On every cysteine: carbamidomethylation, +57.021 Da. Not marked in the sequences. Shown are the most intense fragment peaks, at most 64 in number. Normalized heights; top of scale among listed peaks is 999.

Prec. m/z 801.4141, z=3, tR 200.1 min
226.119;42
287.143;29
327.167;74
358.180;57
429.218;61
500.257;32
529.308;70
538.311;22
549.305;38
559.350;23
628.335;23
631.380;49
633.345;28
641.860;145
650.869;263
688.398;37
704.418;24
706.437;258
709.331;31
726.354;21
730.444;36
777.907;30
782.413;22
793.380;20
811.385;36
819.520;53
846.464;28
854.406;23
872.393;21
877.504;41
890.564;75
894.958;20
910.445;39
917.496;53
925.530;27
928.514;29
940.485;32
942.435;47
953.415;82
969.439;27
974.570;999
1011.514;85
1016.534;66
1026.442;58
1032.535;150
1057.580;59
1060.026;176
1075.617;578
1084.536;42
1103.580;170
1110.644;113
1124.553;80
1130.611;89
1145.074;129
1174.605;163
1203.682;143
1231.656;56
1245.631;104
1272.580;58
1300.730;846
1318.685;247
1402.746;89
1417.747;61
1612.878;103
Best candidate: LGLSNEFSHVSTGGGASLELLEGK
Assignment confidence: fairly high
Calculated monoisotopic mass: 2401.2125 Da
Explained intensity: 14%
Bonds covered: 10 of 23
Assigned peaks:
226.119;42 ?
287.143;29 ?
327.167;74 ?
358.180;57 ?
429.218;61 ?
500.257;32 ?
529.308;70 ?
538.311;22 ?
549.305;38 ?
559.350;23 y5
628.335;23 ?
631.380;49 ?
633.345;28 ?
641.860;145 ?
650.869;263 ?
688.398;37 y6
704.418;24 ?
706.437;258 ?
709.331;31 ?
726.354;21 ?
730.444;36 ?
777.907;30 y16^2+
782.413;22 ?
793.380;20 ?
811.385;36 ?
819.520;53 ?
846.464;28 ?
854.406;23 ?
872.393;21 ?
877.504;41 ?
890.564;75 ?
894.958;20 y18^2+
910.445;39 ?
917.496;53 ?
925.530;27 ?
928.514;29 ?
940.485;32 ?
942.435;47 ?
953.415;82 ?
969.439;27 ?
974.570;999 ?
1011.514;85 ?
1016.534;66 ?
1026.442;58 ?
1032.535;150 ?
1057.580;59 ?
1060.026;176 y21^2+
1075.617;578 ?
1084.536;42 b10
1103.580;170 ?
1110.644;113 ?
1124.553;80 ?
1130.611;89 y12
1145.074;129 y23^2+
1174.605;163 ?
1203.682;143 ?
1231.656;56 y13
1245.631;104 ?
1272.580;58 ?
1300.730;846 ?
1318.685;247 y14
1402.746;89 ?
1417.747;61 y15
1612.878;103 ?
Apparently also in the isolation window: STLPQTPFVIETLR, 2+, precursor 801.45. Ions: b6 at 628.335, y5 at 631.380, y6 at 730.444, y8 at 974.570, y9 at 1075.617, y10 at 1203.682, y11 at 1300.730

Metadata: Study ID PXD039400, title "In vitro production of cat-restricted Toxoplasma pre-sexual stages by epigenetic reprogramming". Species in the dataset: Homo sapiens and Toxoplasma gondii RH. Sample details: strain: RH AP2XII-1 mAID / AP2XI-2 mAID; material: infected human foreskin fibroblast cells; genotype: AP2XII-1 and AP2XI-2 conditional double knockdown (auxin-inducible degron); treatment: indole-3-acetic acid (AP2 depletion); time: 48 h; medium: DMEM with 10% fetal bovine serum. Protein cleavage by trypsin. Instrument for these spectra: Q Exactive HF.